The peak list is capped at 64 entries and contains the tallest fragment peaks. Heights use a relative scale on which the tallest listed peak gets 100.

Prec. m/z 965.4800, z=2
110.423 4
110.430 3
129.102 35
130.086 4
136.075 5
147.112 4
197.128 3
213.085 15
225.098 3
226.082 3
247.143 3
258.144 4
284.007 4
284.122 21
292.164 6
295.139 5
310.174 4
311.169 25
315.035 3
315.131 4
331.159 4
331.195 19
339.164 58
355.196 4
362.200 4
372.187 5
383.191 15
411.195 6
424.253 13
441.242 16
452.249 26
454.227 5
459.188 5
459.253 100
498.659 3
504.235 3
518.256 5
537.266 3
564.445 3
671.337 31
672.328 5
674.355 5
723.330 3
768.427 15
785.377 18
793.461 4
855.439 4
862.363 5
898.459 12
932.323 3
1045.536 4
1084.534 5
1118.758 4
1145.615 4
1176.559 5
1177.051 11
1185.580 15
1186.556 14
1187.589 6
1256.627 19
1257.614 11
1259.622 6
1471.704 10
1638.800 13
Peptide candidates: {"KYPDAVATWLNPDPSQK": "almost certain, 99%"}
Chemical formula: C88H132N22O27; Intensity explained: 55%; Bond coverage: 10 of 16; Protein match: Osteopontin (SPP1, P10451); Precursor neutral mass: 1928.945 Da; Order not fixed by the main ion series: K1-Y2, P3-V6, P12-D13, S15-Q16
Assigned peaks:
129.10: y1-H2O
130.09: y1-NH3
136.08: imm(Y)
147.11: y1
213.09: internal PD
258.14: y2-NH3
284.12: internal PDA
292.16: b2
362.20: y3
372.19: b3-NH3
383.19: internal PDAV
441.24: y4-H2O
454.23: internal PDAVA
459.25: y4
671.34: y6
674.36: b6
785.38: y7
898.46: y8
1084.53: y9
1145.62: b10
1185.58: y10
1256.63: y11
1259.62: b11
1471.70: b13
1638.80: y15

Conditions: The sample comes from Homo sapiens. Fragmentation used: HCD.